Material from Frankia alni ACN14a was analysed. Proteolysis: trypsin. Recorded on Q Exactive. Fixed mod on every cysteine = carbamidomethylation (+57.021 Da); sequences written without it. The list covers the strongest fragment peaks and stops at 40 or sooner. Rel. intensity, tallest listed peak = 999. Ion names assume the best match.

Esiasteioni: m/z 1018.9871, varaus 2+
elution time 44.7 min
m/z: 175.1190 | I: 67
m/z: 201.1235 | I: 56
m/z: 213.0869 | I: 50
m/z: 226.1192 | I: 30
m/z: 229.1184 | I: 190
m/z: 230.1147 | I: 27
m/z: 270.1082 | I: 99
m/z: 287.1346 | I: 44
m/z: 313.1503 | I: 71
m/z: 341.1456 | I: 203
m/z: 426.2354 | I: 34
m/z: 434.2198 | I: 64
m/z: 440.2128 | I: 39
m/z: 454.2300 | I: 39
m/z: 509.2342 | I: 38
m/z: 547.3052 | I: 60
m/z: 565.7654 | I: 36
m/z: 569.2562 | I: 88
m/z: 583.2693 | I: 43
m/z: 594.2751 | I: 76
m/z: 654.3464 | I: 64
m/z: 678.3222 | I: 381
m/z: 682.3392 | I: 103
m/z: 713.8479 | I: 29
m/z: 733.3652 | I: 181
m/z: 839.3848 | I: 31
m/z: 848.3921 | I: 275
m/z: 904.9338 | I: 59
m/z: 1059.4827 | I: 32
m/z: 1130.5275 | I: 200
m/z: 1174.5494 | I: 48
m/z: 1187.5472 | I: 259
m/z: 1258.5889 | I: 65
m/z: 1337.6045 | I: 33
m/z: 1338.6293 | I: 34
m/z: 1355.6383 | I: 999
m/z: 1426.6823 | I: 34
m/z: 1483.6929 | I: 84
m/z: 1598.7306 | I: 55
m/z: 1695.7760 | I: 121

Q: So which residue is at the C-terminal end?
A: Arginine, R.

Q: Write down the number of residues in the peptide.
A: Length: 20 residues.

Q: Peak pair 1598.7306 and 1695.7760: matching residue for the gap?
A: The residue matching the gap of 97.0454 is proline (P), residue mass 97.0528.

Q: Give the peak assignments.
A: 175.1190: y_1; 201.1235: a_2; 213.0869: internal PD; 226.1192: internal GAP; 229.1184: b_2; 270.1082: internal PDG; 341.1456: internal PDGA; 434.2198: y_3; 509.2342: internal PDGAPA; 547.3052: y_4; 565.7654: y_10++; 594.2751: y_11++; 654.3464: a_7; 678.3222: y_13++; 682.3392: b_7; 713.8479: y_14++; 733.3652: y_6; 839.3848: y_17-H2O++; 848.3921: y_7; 904.9338: y_18++; 1130.5275: y_10; 1187.5472: y_11; 1258.5889: y_12; 1355.6383: y_13; 1426.6823: y_14; 1483.6929: y_15; 1598.7306: y_16; 1695.7760: y_17

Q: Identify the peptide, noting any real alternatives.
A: {"VELPDGAPAGPGQDGEICVR": 0.99}

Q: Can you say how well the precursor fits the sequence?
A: Referenced to the computed m/z of 1018.9889, the error is -1.8 ppm.

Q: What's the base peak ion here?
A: The peak at m/z 1355.6383 is assigned to y_13, which represents the last 13 residues (PAGPGQDGEICVR), charge 1+.

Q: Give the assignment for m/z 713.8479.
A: At m/z 713.8479: y_14++, corresponding to the last 14 residues (APAGPGQDGEICVR), charge 2+.